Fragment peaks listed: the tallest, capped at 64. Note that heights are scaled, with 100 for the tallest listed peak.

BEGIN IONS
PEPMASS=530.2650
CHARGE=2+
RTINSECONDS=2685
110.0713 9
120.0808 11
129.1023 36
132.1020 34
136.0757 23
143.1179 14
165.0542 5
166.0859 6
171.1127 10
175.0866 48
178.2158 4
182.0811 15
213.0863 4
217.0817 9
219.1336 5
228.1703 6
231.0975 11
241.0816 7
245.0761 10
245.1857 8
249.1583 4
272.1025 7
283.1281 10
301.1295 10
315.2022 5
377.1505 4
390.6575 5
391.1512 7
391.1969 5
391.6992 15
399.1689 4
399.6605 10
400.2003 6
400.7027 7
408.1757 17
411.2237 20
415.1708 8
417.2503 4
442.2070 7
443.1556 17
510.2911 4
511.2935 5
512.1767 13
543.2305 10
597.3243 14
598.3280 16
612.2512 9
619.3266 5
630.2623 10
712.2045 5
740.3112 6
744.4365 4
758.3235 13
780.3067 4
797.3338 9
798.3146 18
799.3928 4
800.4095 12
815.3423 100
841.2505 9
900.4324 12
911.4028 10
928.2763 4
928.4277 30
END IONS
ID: YHNQSQGLL
Assignment confidence: 99%
Modifications: none | Chemical formula: C46H70N14O15 | Intensity explained: 48% | Cleavages seen: 7 of 8 | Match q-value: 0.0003 | Protein's organism: Homo sapiens | Residues the ladder does not order: Y1-H2
Peak labels: 110.0713 imm H, 132.1020 y1, 136.0757 imm Y, 143.1179 internal GL-CO, 171.1127 internal GL, 245.1857 y2, 301.1295 b2, 399.1689 b7-H2O(2+), 399.6605 b7-NH3(2+), 408.1757 b7(2+), 415.1708 b3, 543.2305 b4, 612.2512 b5-H2O, 630.2623 b5, 740.3112 b6-H2O, 758.3235 b6, 797.3338 b7-H2O, 798.3146 b7-NH3, 815.3423 b7, 900.4324 a8, 911.4028 b8-NH3, 928.4277 b8

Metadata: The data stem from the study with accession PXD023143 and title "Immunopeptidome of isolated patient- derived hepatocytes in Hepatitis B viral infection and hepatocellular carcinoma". The sample derives from Homo sapiens. The samples were not digested with a protease. The mass spectrometer used was Orbitrap Fusion Lumos, with HCD as the fragmentation method.